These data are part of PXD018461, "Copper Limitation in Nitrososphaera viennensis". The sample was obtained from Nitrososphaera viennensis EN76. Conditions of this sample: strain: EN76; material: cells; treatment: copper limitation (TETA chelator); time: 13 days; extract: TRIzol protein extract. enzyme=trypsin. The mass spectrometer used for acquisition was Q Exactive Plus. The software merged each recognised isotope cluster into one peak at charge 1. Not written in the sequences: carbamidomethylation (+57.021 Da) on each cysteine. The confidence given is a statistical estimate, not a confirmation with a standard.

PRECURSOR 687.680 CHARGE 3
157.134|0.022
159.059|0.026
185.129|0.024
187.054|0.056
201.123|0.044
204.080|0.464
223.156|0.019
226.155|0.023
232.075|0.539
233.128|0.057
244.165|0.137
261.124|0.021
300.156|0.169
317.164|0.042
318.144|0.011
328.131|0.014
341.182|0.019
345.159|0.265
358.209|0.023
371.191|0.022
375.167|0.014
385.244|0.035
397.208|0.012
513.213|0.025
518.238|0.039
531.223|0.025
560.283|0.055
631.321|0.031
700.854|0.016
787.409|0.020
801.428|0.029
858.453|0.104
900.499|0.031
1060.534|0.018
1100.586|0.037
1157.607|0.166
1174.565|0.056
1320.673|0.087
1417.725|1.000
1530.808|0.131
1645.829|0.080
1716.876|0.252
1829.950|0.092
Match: CAIADIPYGGGKGGIICNPK, 99%
Modified residues: only the fixed ones
Cleavages seen: 14 of 19
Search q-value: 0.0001
From protein: Glutamate dehydrogenase (gdhA, A0A060HPJ2)
Protein positions: 95-114
Organism: Nitrososphaera viennensis
Observed mass: 2060.018 Da
Order not fixed by the main ion series: C1-A2, G10-K12, G14-I15, P19-K20
Interpreted peaks:
y2 244.165
y3 358.209
y4 518.238
y5 631.321
y7 801.428
y8 858.453
y11 1100.586
y12 1157.607
y13 1320.673
y14 1417.725
y15 1530.808
y16 1645.829
y17 1716.876
y18 1829.950
b2 232.075
b3 345.159
b5 531.223
y2-H2O 226.155
y3-NH3 341.182
y14-NH3++ 700.854
b5-H2O 513.213
a2 204.080
a3 317.164
internal-AI-CO 157.134
internal-AI 185.129
internal-PY-CO 233.128
internal-PY 261.124
internal-IAD 300.156
internal-PYG 318.144
internal-AIAD 371.191
internal-PYGG 375.167
internal-ADIP 397.208
internal-PYGGGK 560.283